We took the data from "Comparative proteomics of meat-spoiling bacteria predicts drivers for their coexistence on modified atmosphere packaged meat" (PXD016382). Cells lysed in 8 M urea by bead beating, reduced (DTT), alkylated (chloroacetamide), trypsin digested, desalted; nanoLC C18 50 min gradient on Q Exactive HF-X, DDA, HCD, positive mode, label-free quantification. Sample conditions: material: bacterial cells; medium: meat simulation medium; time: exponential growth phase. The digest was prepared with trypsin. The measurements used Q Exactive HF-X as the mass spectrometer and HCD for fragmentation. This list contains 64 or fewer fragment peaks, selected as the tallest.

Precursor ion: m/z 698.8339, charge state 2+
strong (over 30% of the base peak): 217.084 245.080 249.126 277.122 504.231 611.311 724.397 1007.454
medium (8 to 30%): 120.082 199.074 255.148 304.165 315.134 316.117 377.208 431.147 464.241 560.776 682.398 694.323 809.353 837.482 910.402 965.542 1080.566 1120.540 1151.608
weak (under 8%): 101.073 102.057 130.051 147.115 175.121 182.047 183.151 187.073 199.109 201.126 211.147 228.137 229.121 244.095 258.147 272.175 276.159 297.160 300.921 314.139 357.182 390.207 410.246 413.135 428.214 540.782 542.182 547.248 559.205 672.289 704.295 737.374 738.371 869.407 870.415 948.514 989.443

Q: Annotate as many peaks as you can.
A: 175.121 = y1, 304.165 = y2, 547.248 = y4, 694.323 = y5, 809.353 = y6, 910.402 = y7, 1007.454 = y8, 504.231 = y8^2, 1120.540 = y9, 560.776 = y9^2, 277.122 = b2, 390.207 = b3, 989.443 = y8-H2O, 249.126 = a2, 183.151 = internal LP-CO, 199.074 = internal TD-H2O, 199.109 = internal PT, 211.147 = internal LP, 217.084 = internal TD, 244.095 = internal QD, 245.080 = internal DE, 314.139 = internal PTD, 704.295 = internal PTDFQD, 101.073 = immonium Q, 102.057 = immonium E, 120.082 = immonium F

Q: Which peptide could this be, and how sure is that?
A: FELPTDFQDER (very strong, 99%)

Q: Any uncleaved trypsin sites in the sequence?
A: There are none.

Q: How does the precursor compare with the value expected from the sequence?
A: Calculation gives m/z 698.8226, hence an error of +16.2 ppm.

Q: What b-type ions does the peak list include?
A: b2 and b3.